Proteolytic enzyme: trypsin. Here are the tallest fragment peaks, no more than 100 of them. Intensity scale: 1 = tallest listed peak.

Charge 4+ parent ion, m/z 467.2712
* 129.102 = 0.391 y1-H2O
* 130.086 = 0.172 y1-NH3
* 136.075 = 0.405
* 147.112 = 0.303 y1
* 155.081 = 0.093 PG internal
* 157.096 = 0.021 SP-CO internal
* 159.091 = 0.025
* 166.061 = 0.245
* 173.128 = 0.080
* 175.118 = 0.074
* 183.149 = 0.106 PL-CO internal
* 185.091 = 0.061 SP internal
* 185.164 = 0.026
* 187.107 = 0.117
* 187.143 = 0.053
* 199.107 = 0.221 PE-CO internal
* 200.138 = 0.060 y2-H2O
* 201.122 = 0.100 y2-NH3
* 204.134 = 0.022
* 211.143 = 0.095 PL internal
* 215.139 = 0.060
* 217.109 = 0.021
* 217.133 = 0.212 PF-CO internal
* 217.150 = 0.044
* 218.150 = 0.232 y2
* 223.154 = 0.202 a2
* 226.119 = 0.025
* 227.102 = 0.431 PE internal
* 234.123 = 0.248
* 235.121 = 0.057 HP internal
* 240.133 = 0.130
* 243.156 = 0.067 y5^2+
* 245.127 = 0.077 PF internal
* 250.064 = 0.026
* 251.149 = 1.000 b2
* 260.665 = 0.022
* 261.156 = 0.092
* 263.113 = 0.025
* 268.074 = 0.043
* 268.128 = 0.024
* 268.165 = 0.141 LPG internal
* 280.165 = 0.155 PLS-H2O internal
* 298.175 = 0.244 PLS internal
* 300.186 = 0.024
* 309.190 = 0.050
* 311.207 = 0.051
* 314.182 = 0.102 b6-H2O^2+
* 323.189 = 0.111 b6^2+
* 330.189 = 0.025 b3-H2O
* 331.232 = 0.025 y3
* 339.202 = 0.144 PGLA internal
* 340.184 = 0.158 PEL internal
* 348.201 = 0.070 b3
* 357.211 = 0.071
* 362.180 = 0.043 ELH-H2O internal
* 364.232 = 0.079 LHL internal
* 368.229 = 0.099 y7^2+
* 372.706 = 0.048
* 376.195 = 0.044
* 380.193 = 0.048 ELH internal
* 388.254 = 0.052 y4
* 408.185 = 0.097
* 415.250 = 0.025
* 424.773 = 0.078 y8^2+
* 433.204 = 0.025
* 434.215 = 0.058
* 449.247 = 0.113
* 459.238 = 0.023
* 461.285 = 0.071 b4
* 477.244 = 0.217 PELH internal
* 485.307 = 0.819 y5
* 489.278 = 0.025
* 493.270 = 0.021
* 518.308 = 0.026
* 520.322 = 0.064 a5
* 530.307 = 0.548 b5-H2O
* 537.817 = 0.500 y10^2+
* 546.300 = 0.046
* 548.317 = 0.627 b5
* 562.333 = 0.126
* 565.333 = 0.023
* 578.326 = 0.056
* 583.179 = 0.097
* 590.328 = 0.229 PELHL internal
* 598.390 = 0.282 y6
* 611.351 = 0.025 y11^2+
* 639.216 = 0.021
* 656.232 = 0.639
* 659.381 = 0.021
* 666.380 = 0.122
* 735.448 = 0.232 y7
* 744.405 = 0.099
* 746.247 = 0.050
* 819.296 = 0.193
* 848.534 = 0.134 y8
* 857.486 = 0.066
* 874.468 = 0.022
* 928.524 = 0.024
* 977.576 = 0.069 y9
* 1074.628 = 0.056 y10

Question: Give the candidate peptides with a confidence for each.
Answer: IHPLSPFPELHLPGLAK (prob. 99%)

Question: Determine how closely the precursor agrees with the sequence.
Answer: The m/z should be 467.2714 in theory, so the error is -0.3 ppm.